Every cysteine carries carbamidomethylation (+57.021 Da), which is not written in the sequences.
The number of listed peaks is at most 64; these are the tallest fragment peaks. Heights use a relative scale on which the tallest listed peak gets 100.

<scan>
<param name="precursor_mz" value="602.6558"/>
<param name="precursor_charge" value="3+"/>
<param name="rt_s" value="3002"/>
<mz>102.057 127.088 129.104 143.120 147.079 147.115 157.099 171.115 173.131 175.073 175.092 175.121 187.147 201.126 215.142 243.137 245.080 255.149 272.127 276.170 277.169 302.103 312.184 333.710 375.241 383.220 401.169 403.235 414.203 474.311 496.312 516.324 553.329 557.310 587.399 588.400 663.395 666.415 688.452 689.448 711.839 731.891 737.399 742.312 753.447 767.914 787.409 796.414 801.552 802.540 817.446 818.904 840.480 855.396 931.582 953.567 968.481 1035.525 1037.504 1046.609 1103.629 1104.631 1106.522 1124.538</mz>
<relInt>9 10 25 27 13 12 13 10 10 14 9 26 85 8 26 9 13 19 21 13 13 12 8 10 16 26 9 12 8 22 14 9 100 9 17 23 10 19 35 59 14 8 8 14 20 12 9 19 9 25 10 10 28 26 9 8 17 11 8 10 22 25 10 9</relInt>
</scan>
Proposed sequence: TLEADLKDGFEQAQLK
Posterior probability: 0.90
Chemical formula: C79H128N20O28
Calculated mass: 1804.9207 Da
Precursor error: +13.8 ppm
Explained intensity: 18%
Bonds covered: 4 of 15
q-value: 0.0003
Neutral mass: 1804.946 Da
Labelled peaks:
102.057 imm E
129.104 y1-H2O+
147.115 y1+
187.147 a2+
215.142 b2+
731.891 y13++
787.409 y14-H2O++
796.414 y14++
1035.525 y9+
Probable second peptide in the scan: SSVDSHELLSSLGLAHR, 3+, precursor 603.33. Ions: b2+ 175.073, y1+ 175.121, y2+ 312.184, y3+ 383.220, y5+ 553.329, y6+ 666.415, b7+ 742.312, y7+ 753.447, y8+ 840.480, b8+ 855.396, y9+ 953.567, b9+ 968.481

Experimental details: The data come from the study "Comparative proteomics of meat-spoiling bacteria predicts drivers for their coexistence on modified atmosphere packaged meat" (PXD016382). Recorded for this sample: material: bacterial cells; medium: meat simulation medium; time: exponential growth phase. For digestion, trypsin was used. The instrument was Q Exactive HF-X, and the fragmentation method was HCD.